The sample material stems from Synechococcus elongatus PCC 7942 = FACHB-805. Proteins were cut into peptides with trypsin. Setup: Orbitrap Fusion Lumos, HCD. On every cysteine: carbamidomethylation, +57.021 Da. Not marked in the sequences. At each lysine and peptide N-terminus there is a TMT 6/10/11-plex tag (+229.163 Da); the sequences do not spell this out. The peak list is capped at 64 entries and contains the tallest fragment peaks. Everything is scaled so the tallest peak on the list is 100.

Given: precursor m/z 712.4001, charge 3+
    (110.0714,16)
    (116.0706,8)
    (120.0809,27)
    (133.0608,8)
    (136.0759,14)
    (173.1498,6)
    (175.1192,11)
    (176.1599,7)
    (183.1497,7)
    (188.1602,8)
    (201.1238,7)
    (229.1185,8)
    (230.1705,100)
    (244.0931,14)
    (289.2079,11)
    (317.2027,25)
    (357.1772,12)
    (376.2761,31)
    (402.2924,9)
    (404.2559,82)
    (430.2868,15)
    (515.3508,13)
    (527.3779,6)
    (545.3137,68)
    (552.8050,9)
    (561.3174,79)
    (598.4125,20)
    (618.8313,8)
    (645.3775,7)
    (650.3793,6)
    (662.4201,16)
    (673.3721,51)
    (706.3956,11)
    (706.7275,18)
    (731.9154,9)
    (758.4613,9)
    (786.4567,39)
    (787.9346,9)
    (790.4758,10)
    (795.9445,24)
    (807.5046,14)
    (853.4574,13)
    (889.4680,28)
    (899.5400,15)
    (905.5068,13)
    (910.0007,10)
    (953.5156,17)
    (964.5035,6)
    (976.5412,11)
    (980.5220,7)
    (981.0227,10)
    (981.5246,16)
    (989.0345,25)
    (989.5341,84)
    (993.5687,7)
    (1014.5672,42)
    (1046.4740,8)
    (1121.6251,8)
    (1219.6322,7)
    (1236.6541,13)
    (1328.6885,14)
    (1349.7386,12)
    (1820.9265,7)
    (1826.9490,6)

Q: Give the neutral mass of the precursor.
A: Computed: 2134.178 Da. Method: (m/z − 1.00728) × 3.

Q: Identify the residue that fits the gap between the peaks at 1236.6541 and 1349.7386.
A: gap=113.0845; residue=leucine or isoleucine (L/I); residue mass=113.0841

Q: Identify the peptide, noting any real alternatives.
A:
#1 SLDQLLDQADQFRK - 99%

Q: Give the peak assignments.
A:
| m/z | ion |
|---|---|
| 120.0809 | imm(F) |
| 201.1238 | int LD-28 |
| 229.1185 | int LD |
| 230.1705 | tag ion |
| 244.0931 | int DQ |
| 289.2079 | a1 |
| 317.2027 | b1 |
| 357.1772 | int LDQ |
| 376.2761 | y1 |
| 402.2924 | a2 |
| 404.2559 | y4(2+) |
| 430.2868 | b2 |
| 515.3508 | y2-17 |
| 545.3137 | b3 |
| 552.8050 | y7-17(2+) |
| 561.3174 | y7(2+) |
| 618.8313 | y8(2+) |
| 645.3775 | a4 |
| 662.4201 | y3-17 |
| 673.3721 | b4 |
| 706.3956 | parent-18(3+) |
| 706.7275 | parent-17(3+) |
| 731.9154 | y10(2+) |
| 758.4613 | a5 |
| 786.4567 | b5 |
| 790.4758 | y4-17 |
| 795.9445 | y11(2+) |
| 807.5046 | y4 |
| 853.4574 | y12(2+) |
| 899.5400 | b6 |
| 905.5068 | y5-17 |
| 910.0007 | y13(2+) |
| 976.5412 | y6-17 |
| 993.5687 | y6 |
| 1014.5672 | b7 |
| 1121.6251 | y7 |
| 1219.6322 | y8-17 |
| 1236.6541 | y8 |
| 1328.6885 | b10 |
| 1349.7386 | y9 |

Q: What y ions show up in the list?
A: y1, y4, y6, y7, y8, y9, y10, y11, y12 and y13.

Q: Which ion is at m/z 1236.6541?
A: For m/z 1236.6541, the assignment is y8: the last 8 residues (DQADQFRK), charge 1+.

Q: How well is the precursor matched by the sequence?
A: m/z (calc) = 712.4002; error = -0.2 ppm.